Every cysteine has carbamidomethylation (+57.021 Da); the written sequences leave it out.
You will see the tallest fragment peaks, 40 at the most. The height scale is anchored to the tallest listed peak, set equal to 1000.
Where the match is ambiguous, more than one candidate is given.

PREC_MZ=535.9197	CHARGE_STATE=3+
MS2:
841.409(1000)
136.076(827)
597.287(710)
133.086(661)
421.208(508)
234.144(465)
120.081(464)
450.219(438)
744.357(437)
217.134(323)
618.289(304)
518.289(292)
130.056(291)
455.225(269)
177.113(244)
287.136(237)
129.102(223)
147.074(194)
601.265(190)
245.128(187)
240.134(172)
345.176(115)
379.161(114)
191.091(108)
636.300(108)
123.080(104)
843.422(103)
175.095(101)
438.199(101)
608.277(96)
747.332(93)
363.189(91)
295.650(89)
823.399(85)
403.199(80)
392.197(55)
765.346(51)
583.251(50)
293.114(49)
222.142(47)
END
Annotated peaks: y2 = 234.14, y3 = 363.19, y4 = 450.22, y5 = 597.29, y6 = 744.36, y7 = 841.41, y7^2 = 421.21, b3 = 345.18, b5 = 636.30, b6 = 765.35, y1-H2O = 129.10, y7-H2O = 823.40, b2-H2O = 240.13, b4-H2O = 455.23, b5-H2O = 618.29, b6-H2O = 747.33, internal-PF-CO = 217.13, internal-PF = 245.13, internal-YE = 293.11, internal-SQY = 379.16, internal-PFF = 392.20, F immonium = 120.08, Y immonium = 136.08
Match: EKSQYEPFFSESK
Match confidence: near certain
Other contenders: n/a
Molecular formula: C73H104N16O25 | Mass error: +0.9 ppm | Explained intensity: 70% | Bond coverage: 8 of 12 | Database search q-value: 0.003 | Precursor neutral mass: 1604.737 Da | Residues whose order the peaks leave open: E1-S3, Q4-Y5, S12-K13

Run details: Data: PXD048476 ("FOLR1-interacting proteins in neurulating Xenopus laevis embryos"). The sample was prepared from Xenopus laevis. For digestion, trypsin was used. MS instrument: Q Exactive.